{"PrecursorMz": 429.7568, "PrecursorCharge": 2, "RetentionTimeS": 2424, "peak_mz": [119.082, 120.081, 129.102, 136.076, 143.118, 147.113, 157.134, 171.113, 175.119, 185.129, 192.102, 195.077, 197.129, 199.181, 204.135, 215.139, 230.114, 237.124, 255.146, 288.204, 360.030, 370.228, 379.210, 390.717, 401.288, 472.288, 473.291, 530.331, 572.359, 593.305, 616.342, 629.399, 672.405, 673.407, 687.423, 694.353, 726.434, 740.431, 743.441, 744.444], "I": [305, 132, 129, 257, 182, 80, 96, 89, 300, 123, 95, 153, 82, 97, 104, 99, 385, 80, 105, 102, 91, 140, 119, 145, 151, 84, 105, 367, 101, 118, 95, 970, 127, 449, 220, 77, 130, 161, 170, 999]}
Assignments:
175.119,y1+
230.114,b2+
288.204,y2+
370.228,y6-H2O++
401.288,y3+
530.331,y4+
629.399,y5+
740.431,y6-NH3+
Candidates, best first: {"TQVELLR": "98%"}
Modifications: none
Chemical formula: C37H67N11O12
Precursor error: +2.3 ppm
Share of listed intensity explained: 33%
Cleavages seen: 5 of 6
Observed mass: 857.499 Da

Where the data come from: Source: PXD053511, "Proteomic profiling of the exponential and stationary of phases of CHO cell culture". The sample originates from Cricetulus griseus. Experimental condition: strain: CHO-K1GS (non-antibody producing); material: cell pellet; medium: CD FortiCHO with 4 mM L-glutamine; treatment: cycloheximide before harvest; dose: 100 µg/ml for 5 min; time: 96 h (exponential phase). Proteins were cut into peptides with trypsin. Instrument: Orbitrap Eclipse (fragmentation by HCD).